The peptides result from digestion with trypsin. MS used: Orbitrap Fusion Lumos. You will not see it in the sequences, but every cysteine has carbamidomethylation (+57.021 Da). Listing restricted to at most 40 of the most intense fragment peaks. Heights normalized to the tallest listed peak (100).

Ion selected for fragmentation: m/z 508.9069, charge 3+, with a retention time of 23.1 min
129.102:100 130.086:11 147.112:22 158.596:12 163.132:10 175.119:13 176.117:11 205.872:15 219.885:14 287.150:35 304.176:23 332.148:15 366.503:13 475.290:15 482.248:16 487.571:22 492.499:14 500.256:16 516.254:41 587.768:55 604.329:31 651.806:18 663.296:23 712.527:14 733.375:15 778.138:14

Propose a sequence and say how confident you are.
FRPDM(+15.99)EEEEAKK
Estimated confidence: 99%

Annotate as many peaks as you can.
129.10: y1-H2O
130.09: y1-NH3
147.11: y1
287.15: b2-NH3
304.18: b2
332.15: b5 2+
475.29: y4
487.57: precursor-CH4SO 3+
516.25: b4
604.33: y5
663.30: b5
733.38: y6

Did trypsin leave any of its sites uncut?
The missed-cleavage count is 1, with no cut after K11.

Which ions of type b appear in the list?
b2, b4 and b5.

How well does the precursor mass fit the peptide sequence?
Computed m/z 508.9048, giving +4.1 ppm error.

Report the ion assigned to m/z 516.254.
m/z 516.254 corresponds to b4, i.e. the first 4 residues (FRPD), charge 1+.